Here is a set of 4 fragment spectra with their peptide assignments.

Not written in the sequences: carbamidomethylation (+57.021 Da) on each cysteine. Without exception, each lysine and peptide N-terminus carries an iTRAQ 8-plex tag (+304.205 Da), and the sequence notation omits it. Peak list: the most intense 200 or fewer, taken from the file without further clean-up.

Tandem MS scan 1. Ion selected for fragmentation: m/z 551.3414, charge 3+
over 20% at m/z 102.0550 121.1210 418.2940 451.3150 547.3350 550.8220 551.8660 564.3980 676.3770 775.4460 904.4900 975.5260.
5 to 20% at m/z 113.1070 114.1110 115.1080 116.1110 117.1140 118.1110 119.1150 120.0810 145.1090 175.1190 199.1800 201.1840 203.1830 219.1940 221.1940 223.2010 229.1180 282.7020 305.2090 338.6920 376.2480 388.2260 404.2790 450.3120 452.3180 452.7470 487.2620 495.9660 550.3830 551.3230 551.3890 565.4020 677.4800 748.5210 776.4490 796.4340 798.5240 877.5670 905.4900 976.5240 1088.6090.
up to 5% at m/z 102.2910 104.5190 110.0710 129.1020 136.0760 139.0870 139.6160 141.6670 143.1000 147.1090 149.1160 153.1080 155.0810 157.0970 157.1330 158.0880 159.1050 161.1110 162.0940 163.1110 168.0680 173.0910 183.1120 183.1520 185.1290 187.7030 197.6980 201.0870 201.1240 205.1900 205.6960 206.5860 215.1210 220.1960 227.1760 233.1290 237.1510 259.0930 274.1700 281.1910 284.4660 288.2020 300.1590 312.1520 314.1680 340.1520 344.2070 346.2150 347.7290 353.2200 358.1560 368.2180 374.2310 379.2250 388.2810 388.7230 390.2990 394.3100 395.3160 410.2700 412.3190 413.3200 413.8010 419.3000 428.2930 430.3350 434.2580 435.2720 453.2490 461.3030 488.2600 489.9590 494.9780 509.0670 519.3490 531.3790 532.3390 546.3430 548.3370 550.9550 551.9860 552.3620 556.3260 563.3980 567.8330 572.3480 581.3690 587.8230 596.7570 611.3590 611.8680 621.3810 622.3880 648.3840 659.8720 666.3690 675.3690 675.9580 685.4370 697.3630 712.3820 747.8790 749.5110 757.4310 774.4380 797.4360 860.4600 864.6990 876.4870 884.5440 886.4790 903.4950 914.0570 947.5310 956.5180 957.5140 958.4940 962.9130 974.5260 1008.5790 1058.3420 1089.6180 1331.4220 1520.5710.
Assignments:
102.0550,imm(E)
113.1070,tag reporter
114.1110,tag reporter
115.1080,tag reporter
116.1110,tag reporter
117.1140,tag reporter
118.1110,tag reporter
119.1150,tag reporter
121.1210,tag reporter
157.1330,internal AL-CO
173.0910,internal EA-CO
185.1290,internal AL
199.1800,internal LI-CO
201.0870,internal EA
201.1240,internal EV-CO
227.1760,internal LI
229.1180,internal EV
259.0930,internal EE
282.7020,y2²⁺
305.2090,cleaved tag
314.1680,internal EAL
358.1560,internal EEV
390.2990,a1
418.2940,b1
419.3000,b1 13C
451.3150,y1
452.3180,y1 13C
547.3350,b2
548.3370,b2 13C
564.3980,y2
565.4020,y2 13C
648.3840,a3
676.3770,b3
677.4800,y3
748.5210,y4
757.4310,b4-H2O
775.4460,b4
776.4490,b4 13C
876.4870,a5
877.5670,y5
886.4790,b5-H2O
904.4900,b5
905.4900,b5 13C
947.5310,a6
957.5140,b6-H2O
975.5260,b6
976.5240,b6 13C
1088.6090,b7
1089.6180,b7 13C
Candidate: LEEVEALIK
Confidence in the match: confident

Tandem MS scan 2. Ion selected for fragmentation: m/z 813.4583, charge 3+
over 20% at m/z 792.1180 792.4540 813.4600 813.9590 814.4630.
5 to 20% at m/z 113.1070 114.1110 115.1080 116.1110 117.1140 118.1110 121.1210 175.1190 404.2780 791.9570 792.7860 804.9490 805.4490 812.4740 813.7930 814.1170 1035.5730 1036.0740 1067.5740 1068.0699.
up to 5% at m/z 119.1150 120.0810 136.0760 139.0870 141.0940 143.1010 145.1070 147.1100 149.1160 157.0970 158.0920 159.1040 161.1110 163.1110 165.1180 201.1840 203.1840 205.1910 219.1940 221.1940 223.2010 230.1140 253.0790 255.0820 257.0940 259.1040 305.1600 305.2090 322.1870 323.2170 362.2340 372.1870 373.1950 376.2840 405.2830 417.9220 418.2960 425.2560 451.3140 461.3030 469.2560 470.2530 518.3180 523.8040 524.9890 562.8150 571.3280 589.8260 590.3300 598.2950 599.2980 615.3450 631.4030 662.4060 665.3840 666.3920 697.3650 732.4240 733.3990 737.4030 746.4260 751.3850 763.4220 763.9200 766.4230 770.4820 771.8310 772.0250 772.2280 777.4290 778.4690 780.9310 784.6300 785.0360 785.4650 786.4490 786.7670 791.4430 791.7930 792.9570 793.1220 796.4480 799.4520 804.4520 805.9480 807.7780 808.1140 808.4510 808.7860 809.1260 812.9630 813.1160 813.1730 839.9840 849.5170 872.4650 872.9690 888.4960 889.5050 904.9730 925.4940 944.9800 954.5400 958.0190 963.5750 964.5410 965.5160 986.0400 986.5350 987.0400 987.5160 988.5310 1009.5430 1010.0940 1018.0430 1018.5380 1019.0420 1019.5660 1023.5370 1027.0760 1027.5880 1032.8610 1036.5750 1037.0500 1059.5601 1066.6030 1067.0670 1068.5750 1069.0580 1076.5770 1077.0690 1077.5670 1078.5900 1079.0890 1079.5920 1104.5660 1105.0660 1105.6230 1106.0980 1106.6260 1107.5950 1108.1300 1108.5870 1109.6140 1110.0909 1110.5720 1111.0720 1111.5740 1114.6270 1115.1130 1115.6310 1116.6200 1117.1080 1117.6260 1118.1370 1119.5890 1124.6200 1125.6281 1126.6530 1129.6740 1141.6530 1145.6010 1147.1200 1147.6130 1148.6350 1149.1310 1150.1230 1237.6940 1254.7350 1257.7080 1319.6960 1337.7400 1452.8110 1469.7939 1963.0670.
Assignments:
113.1070,tag reporter
114.1110,tag reporter
115.1080,tag reporter
116.1110,tag reporter
117.1140,tag reporter
118.1110,tag reporter
119.1150,tag reporter
121.1210,tag reporter
158.0920,y1-NH3
175.1190,y1
305.1600,y2-NH3
322.1870,y2
376.2840,a1
404.2780,b1
405.2830,b1 13C
461.3030,b2
469.2560,y3
518.3180,b3
598.2950,y4
599.2980,y4 13C
631.4030,b4
697.3650,y5
778.4690,b5
792.1180,precursor-CH4SO³⁺
792.4540,precursor-CH4SO³⁺ 13C
792.7860,precursor-CH4SO³⁺ 13C2
793.1220,precursor-CH4SO³⁺ 13C3
807.7780,precursor-NH3³⁺
808.1140,precursor-NH3³⁺ 13C
808.4510,precursor-NH3³⁺ 13C2
808.7860,precursor-NH3³⁺ 13C3
849.5170,b6
963.5750,b7
986.0400,y15-CH4SO²⁺
986.5350,y15-CH4SO²⁺ 13C
987.0400,y15-CH4SO²⁺ 13C2
1009.5430,y15-NH3²⁺
1018.0430,y15²⁺
1018.5380,y15²⁺ 13C
1019.0420,y15²⁺ 13C2
1110.5720,b8
1111.5740,b8 13C
1117.6260,b9-CH4SO
1129.6740,y6
1257.7080,y7
Candidate: VGGLFANM(+15.99)AQKVEFFR
Confidence in the match: confident

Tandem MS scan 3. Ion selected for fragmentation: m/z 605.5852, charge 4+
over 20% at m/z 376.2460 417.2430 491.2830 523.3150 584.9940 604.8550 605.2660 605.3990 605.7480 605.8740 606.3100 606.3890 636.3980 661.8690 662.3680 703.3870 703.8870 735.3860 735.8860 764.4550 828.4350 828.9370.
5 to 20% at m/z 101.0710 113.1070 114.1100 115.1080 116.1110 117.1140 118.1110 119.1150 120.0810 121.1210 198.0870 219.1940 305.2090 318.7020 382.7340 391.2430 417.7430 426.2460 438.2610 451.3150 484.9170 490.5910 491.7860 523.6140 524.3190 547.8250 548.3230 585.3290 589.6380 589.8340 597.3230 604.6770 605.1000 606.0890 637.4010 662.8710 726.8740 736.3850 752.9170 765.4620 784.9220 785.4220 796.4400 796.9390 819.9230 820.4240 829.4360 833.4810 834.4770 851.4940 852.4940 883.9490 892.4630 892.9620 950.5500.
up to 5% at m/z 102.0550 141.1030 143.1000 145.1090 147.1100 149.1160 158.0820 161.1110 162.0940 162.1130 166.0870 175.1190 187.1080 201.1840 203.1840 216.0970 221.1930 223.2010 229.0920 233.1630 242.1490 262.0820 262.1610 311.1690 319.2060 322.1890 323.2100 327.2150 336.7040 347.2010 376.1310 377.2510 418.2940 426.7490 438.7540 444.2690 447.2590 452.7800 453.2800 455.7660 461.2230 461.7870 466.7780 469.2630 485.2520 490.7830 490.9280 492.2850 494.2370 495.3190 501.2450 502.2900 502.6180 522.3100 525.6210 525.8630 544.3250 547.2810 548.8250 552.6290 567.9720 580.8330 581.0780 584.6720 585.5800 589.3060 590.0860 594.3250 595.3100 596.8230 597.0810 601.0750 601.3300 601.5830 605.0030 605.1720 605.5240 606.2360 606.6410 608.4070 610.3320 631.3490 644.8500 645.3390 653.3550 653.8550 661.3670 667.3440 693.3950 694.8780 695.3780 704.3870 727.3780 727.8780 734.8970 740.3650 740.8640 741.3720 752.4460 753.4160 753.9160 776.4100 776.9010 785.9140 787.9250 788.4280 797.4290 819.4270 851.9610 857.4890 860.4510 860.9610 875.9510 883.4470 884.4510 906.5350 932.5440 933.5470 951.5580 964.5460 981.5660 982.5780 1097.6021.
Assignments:
101.0710,imm(Q)
102.0550,imm(E)
113.1070,tag reporter
114.1100,tag reporter
115.1080,tag reporter
116.1110,tag reporter
117.1140,tag reporter
118.1110,tag reporter
119.1150,tag reporter
121.1210,tag reporter
187.1080,internal SV
198.0870,internal QS-H2O
216.0970,internal QS
229.0920,internal NN
242.1490,internal LQ
262.0820,internal M(+15.99)N
305.2090,cleaved tag
376.2460,b1
377.2510,b1 13C
382.7340,y4-NH3²⁺
391.2430,y4²⁺
451.3150,y1
455.7660,y5²⁺
490.5910,y10³⁺
490.9280,y10³⁺ 13C
491.2830,y6²⁺
491.7860,y6²⁺ 13C
492.2850,y6²⁺ 13C2
495.3190,a2
523.3150,b2
523.6140,y11³⁺
524.3190,b2 13C
547.8250,y7²⁺
548.3230,y7²⁺ 13C
548.8250,y7²⁺ 13C2
552.6290,y12³⁺
595.3100,y13³⁺
601.0750,precursor-H2O⁴⁺
601.3300,precursor-NH3⁴⁺
601.5830,precursor-NH3⁴⁺ 13C
608.4070,a3
636.3980,b3
637.4010,b3 13C
653.3550,y9-NH3²⁺
653.8550,y9-NH3²⁺ 13C
661.8690,y9²⁺
662.3680,y9²⁺ 13C
662.8710,y9²⁺ 13C2
703.3870,y10-CH4SO²⁺
703.8870,y10-CH4SO²⁺ 13C
704.3870,y10-CH4SO²⁺ 13C2
726.8740,y10-NH3²⁺
727.3780,y10-NH3²⁺ 13C
727.8780,y10-NH3²⁺ 13C2
735.3860,y10²⁺
735.8860,y10²⁺ 13C
736.3850,y10²⁺ 13C2
752.9170,y11-CH4SO²⁺
753.4160,y11-CH4SO²⁺ 13C
753.9160,y11-CH4SO²⁺ 13C2
764.4550,b4
765.4620,b4 13C
776.4100,y11-NH3²⁺
784.9220,y11²⁺
785.4220,y11²⁺ 13C
796.4400,y12-CH4SO²⁺
796.9390,y12-CH4SO²⁺ 13C
819.4270,y12-H2O²⁺
819.9230,y12-NH3²⁺
820.4240,y12-NH3²⁺ 13C
828.4350,y12²⁺
828.9370,y12²⁺ 13C
829.4360,y12²⁺ 13C2
833.4810,b5-H2O
834.4770,b5-H2O 13C
851.4940,b5
852.4940,b5 13C
883.4470,y13-H2O²⁺
883.9490,y13-NH3²⁺
884.4510,y13-NH3²⁺ 13C
892.4630,y13²⁺
892.9620,y13²⁺ 13C
932.5440,b6-H2O
933.5470,b6-H2O 13C
950.5500,b6
951.5580,b6 13C
981.5660,y6
982.5780,y6 13C
1097.6021,b7
Candidate: AFLQSVM(+15.99)NNIAESSRK
Confidence in the match: confident

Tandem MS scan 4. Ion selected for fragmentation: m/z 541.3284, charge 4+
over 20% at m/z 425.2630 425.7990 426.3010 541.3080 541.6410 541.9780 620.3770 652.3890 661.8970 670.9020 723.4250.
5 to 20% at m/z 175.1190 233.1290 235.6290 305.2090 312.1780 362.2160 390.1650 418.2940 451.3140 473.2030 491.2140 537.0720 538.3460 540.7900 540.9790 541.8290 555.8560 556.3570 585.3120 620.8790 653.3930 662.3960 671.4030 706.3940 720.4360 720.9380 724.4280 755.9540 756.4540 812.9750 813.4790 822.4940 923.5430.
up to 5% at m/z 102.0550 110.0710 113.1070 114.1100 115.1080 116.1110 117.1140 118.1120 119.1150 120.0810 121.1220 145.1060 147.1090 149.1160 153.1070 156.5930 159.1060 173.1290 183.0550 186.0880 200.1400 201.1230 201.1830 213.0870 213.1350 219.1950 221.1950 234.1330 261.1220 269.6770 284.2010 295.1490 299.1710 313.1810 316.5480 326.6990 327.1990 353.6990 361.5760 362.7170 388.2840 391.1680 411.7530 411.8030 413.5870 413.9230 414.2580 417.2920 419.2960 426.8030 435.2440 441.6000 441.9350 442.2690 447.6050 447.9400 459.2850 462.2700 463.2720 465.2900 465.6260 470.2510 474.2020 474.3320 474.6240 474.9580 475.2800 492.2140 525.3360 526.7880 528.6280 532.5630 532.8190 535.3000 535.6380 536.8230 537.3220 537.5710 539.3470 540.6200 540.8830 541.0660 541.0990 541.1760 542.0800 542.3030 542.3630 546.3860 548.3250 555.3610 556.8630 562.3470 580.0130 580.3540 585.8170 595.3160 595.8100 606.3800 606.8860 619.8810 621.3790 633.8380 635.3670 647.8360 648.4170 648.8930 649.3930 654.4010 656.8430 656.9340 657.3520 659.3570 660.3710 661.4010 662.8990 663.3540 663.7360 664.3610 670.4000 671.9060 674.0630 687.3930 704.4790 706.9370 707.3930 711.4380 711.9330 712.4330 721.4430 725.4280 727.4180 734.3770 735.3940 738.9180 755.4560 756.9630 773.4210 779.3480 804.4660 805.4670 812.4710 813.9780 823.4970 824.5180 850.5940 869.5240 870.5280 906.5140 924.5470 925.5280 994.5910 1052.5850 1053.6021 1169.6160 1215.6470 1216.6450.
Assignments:
102.0550,imm(E)
110.0710,imm(H)
113.1070,tag reporter
114.1100,tag reporter
115.1080,tag reporter
116.1110,tag reporter
117.1140,tag reporter
118.1120,tag reporter
119.1150,tag reporter
121.1220,tag reporter
156.5930,y2²⁺
173.1290,internal TV-CO
175.1190,y1
186.0880,internal AN
201.1230,internal TV
213.1350,y3²⁺
233.1290,internal PY-CO
234.1330,internal PY-CO 13C
261.1220,internal PY
269.6770,y4²⁺
295.1490,y2-NH3
299.1710,internal ANL
312.1780,y2
313.1810,y2 13C
326.6990,y5²⁺
327.1990,y5²⁺ 13C
353.6990,y6-NH3²⁺
362.2160,y6²⁺
362.7170,y6²⁺ 13C
390.1650,internal PYE
391.1680,internal PYE 13C
411.7530,y7²⁺
417.2920,b2-NH3²⁺
418.2940,b1
419.2960,b1 13C
425.2630,y3
425.7990,b2²⁺
426.3010,b2²⁺ 13C
426.8030,b2²⁺ 13C2
462.2700,y8²⁺
474.3320,b3²⁺
491.2140,internal PYET
492.2140,internal PYET 13C
526.7880,y9²⁺
536.8230,precursor-H2O⁴⁺
537.0720,precursor-NH3⁴⁺
537.3220,precursor-NH3⁴⁺ 13C
537.5710,precursor-NH3⁴⁺ 13C2
538.3460,y4
539.3470,y4 13C
555.8560,b4²⁺
556.3570,b4²⁺ 13C
556.8630,b4²⁺ 13C2
620.3770,b5²⁺
620.8790,b5²⁺ 13C
621.3790,b5²⁺ 13C2
635.3670,y5-NH3
647.8360,y11-H2O²⁺
652.3890,y5
653.3930,y5 13C
654.4010,y5 13C2
656.8430,y11²⁺
661.8970,b6-H2O²⁺
662.3960,b6-H2O²⁺ 13C
662.8990,b6-H2O²⁺ 13C2
670.9020,b6²⁺
671.4030,b6²⁺ 13C
671.9060,b6²⁺ 13C2
706.3940,y6-NH3
707.3930,y6-NH3 13C
711.4380,b7-H2O²⁺
711.9330,b7-H2O²⁺ 13C
712.4330,b7-H2O²⁺ 13C2
720.4360,b7²⁺
720.9380,b7²⁺ 13C
721.4430,b7²⁺ 13C2
723.4250,y6
724.4280,y6 13C
725.4280,y6 13C2
755.9540,b8²⁺
756.4540,b8²⁺ 13C
804.4660,b9-NH3²⁺
805.4670,y7-NH3
812.9750,b9²⁺
813.4790,b9²⁺ 13C
813.9780,b9²⁺ 13C2
822.4940,y7
823.4970,y7 13C
850.5940,b2
869.5240,b10²⁺
906.5140,y8-NH3
923.5430,y8
924.5470,y8 13C
994.5910,b12²⁺
1052.5850,y9
1215.6470,y10
1216.6450,y10 13C
Candidate: LKPYETVANLIHR
Confidence in the match: confident

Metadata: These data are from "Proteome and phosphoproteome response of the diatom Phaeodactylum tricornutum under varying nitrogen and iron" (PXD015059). Species sampled: Phaeodactylum tricornutum. Proteins were proteolysed with trypsin. Source instrument: LTQ Orbitrap Velos.